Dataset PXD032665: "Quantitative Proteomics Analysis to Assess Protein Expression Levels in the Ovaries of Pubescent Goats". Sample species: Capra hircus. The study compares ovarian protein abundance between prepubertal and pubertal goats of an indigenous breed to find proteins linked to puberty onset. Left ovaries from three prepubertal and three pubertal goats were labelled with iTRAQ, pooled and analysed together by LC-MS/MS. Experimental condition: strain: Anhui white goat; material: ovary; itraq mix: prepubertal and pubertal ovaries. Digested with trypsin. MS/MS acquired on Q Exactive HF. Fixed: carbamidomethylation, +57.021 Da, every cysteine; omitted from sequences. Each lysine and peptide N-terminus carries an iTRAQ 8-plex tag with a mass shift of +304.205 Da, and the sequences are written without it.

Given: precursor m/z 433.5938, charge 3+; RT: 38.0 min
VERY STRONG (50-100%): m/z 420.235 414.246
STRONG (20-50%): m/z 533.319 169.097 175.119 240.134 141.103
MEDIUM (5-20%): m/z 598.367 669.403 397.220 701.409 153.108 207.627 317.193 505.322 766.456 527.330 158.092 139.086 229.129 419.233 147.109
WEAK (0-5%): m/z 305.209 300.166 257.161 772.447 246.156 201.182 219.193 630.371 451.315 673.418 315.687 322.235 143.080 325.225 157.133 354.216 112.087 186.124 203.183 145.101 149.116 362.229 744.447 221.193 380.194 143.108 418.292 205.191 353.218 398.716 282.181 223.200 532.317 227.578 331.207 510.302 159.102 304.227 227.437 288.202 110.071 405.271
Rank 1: DIPAALPAAR
How sure: 0.99
PTMs: only the fixed ones; Monoisotopic mass: 1297.7661 Da; Cleavages seen: 9 of 9; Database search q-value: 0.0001; Taxon: Capra hircus; Order not shown by the fragments: none
Fragment matches:
immonium R-NH3	112.09
int(PA-CO)	141.10
int(AA)	143.08
y1-NH3	158.09
y3++	159.10
int(PA)	169.10
y1	175.12
y4++	207.63
y2-NH3	229.13
int(PAA)	240.13
y2	246.16
int(IPA)	282.18
y3-NH3	300.17
y3	317.19
int(IPAA)	353.22
y4-NH3	397.22
y4	414.25
b1	420.24
a2	505.32
y5-NH3	510.30
y5	527.33
b2	533.32
y6	598.37
b3	630.37
y7	669.40
a4	673.42
b4	701.41
y8	766.46
b5	772.45